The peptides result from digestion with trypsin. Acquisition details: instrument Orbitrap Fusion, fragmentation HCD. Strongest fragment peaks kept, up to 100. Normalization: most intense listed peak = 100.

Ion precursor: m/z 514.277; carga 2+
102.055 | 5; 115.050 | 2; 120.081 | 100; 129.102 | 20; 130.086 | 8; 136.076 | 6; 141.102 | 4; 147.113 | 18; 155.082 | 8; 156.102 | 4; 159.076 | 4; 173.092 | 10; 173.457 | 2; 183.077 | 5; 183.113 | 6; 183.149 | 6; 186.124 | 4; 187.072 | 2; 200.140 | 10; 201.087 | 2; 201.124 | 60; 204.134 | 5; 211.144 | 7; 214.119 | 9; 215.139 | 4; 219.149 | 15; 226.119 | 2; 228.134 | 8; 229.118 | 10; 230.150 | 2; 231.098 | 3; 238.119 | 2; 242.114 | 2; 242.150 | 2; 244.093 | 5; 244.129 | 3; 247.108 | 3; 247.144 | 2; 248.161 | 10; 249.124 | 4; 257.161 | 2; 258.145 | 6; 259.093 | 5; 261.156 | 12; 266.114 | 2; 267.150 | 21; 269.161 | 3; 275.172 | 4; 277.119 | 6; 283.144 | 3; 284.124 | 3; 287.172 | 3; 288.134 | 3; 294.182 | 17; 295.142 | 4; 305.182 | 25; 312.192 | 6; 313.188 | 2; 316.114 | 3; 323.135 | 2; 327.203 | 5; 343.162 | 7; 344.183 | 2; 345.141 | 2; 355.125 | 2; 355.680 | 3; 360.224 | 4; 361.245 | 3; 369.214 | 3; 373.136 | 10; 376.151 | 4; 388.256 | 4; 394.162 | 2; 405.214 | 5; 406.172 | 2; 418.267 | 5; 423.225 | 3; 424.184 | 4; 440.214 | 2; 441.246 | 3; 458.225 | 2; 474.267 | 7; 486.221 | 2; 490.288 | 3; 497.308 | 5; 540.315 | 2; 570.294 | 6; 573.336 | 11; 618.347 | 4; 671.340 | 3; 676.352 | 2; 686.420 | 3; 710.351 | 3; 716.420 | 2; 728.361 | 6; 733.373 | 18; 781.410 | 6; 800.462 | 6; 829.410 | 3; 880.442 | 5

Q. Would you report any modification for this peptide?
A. No, there is none to report.

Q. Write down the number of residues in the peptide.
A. Its length is 8 residues.

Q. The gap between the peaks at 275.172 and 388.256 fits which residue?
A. The gap comes to 113.084. The residue that fits is leucine or isoleucine (L/I), residue mass 113.084.

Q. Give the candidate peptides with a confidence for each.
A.
1. VFYTELQK: 0.98

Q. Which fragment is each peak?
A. 147.113 = y1+, 275.172 = y2+, 388.256 = y3+, 618.347 = y5+, 781.410 = y6+, 247.144 = b2+, 129.102 = y1-H2O+, 130.086 = y1-NH3+, 257.161 = y2-H2O+, 258.145 = y2-NH3+, 219.149 = a2+, 344.183 = int(TEL), 376.151 = int(YTE-H2O), 394.162 = int(YTE), 102.055 = imm E, 120.081 = imm F, 136.076 = imm Y
Likely interfering peptide: EATGTFEFK [z=2] - 201.087 = b2+, 294.182 = y2+, 423.225 = y3+, 570.294 = y4+, 671.340 = y5+, 728.361 = y6+, 829.410 = y7+